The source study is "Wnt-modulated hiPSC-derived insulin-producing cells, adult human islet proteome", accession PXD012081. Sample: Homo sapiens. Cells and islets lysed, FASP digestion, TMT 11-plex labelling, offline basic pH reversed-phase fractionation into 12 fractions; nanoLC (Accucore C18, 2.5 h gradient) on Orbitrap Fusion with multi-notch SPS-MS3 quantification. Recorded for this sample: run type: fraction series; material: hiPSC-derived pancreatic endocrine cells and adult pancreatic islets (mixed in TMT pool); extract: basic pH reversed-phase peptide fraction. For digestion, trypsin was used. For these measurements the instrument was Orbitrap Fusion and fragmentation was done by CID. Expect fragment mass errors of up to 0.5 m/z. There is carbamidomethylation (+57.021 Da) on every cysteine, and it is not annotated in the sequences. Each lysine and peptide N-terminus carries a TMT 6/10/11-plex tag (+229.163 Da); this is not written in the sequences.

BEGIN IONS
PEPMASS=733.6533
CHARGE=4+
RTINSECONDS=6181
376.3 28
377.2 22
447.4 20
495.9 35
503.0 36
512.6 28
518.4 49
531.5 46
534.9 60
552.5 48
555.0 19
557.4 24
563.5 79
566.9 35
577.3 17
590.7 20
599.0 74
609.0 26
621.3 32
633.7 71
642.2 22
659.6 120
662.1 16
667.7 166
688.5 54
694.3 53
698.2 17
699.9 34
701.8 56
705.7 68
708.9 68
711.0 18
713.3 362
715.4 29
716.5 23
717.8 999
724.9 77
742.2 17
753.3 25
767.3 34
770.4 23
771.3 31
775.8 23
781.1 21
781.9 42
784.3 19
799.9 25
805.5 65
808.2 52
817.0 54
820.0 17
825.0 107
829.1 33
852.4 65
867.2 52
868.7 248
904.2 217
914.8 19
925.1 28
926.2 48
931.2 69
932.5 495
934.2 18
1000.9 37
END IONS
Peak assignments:
376.3,y1
518.4,y3
621.3,b3
659.6,y8++
667.7,y15+++
825.0,y11++
868.7,y12++
904.2,y13++
932.5,y14++
Leading candidate: M(ox)PFPVNHGASSEDTLLKDAAK
Reliability: confident
Close rivals: -
Calculated monoisotopic mass: 2930.5780 Da
Matched intensity: 30%
Backbone bonds with an ion: 9 of 20
Source protein: Ubiquitin carboxyl-terminal hydrolase isozyme L1 (UCHL1, P09936)
Organism: Homo sapiens
Observed mass: 2930.584 Da